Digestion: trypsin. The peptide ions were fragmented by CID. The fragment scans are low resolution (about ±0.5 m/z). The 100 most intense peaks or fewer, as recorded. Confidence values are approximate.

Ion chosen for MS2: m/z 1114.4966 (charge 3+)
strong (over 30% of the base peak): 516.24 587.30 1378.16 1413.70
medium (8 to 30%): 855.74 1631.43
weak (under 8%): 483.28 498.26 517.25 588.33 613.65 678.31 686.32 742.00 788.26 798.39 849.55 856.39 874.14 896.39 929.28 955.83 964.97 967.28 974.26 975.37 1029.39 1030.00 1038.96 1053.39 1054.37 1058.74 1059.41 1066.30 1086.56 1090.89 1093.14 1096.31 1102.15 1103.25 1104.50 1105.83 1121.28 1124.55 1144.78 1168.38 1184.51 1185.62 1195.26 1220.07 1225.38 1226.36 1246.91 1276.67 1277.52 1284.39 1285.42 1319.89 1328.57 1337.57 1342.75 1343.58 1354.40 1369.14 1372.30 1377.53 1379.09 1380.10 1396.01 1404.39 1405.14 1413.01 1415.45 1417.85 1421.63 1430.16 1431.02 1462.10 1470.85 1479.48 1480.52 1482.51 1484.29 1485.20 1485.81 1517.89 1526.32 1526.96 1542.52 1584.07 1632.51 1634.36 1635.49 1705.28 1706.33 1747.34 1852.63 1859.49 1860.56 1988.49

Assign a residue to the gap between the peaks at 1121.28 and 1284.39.
The spacing comes out at 163.11. That corresponds to tyrosine (Y), residue mass 163.06.

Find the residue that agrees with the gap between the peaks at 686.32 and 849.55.
The step is 163.23; tyrosine (Y) has residue mass 163.06 and matches it.

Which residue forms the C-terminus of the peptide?
R, arginine.

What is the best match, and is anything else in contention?
#1 VNAVVSSMDAFYEAFDIQEGDGM(ox)YVAPEDR (99%)

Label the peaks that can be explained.
y(4) (516.24), y(4) M+1 (517.25), y(5) (587.30), y(5) M+1 (588.33), y(6) (686.32), y(13)++ (742.00), y(7) (849.55), y(15)++ (855.74), y(16)++ (929.28), y(17)++ (964.97), b(10) (974.26), b(10) M+1 (975.37), y(18)++ (1029.39), y(9) (1053.39), y(9) M+1 (1054.37), b(11) (1121.28), y(20)++ (1184.51), y(11) (1225.38), y(11) M+1 (1226.36), b(23)++ (1246.91), y(22)++ (1277.52), b(12) (1284.39), b(12) M+1 (1285.42), b(24)++ (1328.57), b(25)-H2O++ (1369.14), y(24)-H2O++ (1377.53), b(25)++ (1378.16), b(26)++ or b(13) (1413.70), y(25)++ (1430.16), y(26)++ (1479.48), b(15) (1631.43), b(15) M+1 (1632.51)